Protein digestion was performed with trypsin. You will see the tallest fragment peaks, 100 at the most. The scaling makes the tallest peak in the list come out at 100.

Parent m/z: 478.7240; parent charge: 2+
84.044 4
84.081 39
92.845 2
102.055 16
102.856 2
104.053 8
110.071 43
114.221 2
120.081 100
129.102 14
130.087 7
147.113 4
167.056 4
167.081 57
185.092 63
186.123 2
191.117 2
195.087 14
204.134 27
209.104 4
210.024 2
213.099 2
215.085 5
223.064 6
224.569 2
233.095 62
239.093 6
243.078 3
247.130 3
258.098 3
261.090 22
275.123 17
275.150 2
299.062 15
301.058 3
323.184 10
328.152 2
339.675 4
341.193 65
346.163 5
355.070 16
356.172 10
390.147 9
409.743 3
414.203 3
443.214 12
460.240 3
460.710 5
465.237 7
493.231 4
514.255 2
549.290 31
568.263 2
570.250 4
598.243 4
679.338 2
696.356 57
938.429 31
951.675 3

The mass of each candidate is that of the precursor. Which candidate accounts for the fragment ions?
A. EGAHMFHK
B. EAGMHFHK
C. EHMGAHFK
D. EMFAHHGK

Candidate D. Matched ions (b and y): 2 for A, 2 for B, 2 for C and 8 for D.

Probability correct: 99%
Identified fragments:
120.081: imm F
341.193: y3
233.095: a2
696.356: y6
110.071: imm H
84.081: imm K-NH3
549.290: y5
204.134: y2
261.090: b2
275.123: int(HH)
102.055: a1
195.087: int(HG)
129.102: y1-H2O
323.184: y3-H2O
356.172: int(FAH)
390.147: b3-H2O
104.053: imm M
130.087: y1-NH3
346.163: int(AHH)
598.243: b5-H2O
493.231: int(FAHH)
84.044: imm E-H2O
147.113: y1
209.104: int(AH)
247.130: int(HH-CO)
460.240: y4-H2O
243.078: b2-H2O
414.203: y7 2+
275.150: y5 2+
679.338: y6-NH3
186.123: y2-H2O